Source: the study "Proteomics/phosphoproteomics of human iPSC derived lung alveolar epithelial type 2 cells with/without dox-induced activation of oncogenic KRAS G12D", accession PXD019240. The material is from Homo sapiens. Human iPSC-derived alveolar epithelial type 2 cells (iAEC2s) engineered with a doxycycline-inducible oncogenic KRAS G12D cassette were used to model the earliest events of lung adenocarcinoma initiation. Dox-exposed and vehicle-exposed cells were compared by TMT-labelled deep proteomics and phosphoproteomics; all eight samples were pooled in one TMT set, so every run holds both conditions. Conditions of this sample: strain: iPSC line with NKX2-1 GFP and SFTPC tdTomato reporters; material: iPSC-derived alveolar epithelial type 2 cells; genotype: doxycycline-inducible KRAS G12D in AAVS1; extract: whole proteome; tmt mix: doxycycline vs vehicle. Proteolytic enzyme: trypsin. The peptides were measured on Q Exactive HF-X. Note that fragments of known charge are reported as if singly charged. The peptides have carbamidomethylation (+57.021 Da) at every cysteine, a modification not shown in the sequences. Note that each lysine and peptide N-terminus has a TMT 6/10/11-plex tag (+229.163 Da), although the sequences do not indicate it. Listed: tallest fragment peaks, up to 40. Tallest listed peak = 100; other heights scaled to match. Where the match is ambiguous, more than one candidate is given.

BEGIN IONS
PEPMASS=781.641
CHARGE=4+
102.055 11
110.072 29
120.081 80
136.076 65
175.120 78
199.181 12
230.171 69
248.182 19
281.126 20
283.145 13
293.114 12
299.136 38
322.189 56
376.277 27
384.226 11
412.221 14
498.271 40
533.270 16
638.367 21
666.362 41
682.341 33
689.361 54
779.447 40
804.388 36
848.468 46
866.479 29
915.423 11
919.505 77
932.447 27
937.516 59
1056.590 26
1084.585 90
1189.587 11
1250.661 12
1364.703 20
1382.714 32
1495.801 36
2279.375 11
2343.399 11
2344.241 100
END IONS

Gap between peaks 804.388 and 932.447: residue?
The observed gap, 128.059, agrees with the residue mass of glutamine (Q), 128.059.

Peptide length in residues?
A total of 27 residues.

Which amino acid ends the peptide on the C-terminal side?
It is arginine (R).

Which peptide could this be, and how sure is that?
MHPALSAFPSNIFYEGSLQN(deam)GVTAADR
Estimated confidence: 0.99

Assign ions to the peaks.
102.055 -> imm E, 110.072 -> imm H, 120.081 -> imm F, 136.076 -> imm Y, 175.120 -> y1, 230.171 -> intact tag, 281.126 -> internal-PSN-H2O, 293.114 -> internal-YE, 299.136 -> internal-PSN, 412.221 -> internal-PSNI, 498.271 -> b2, 533.270 -> y5, 638.367 -> a4, 666.362 -> b4, 689.361 -> y7, 779.447 -> b5, 804.388 -> y8, 848.468 -> b6-H2O, 866.479 -> b6, 915.423 -> y9-NH3, 919.505 -> b7-H2O, 932.447 -> y9, 937.516 -> b7, 1056.590 -> a8, 1084.585 -> b8, 1189.587 -> y12, 1250.661 -> b10-H2O, 1364.703 -> b11-H2O, 1382.714 -> b11, 1495.801 -> b12

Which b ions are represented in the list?
b2, b4, b5, b6, b7, b8, b11 and b12.

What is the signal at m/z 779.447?
The identity of the m/z 779.447 peak is b5: the first 5 residues (MHPAL), charge 1+.

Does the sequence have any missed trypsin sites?
No site was missed.

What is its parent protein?
Regulator of nonsense transcripts 1 (UPF1, Q92900), residues 715 to 741.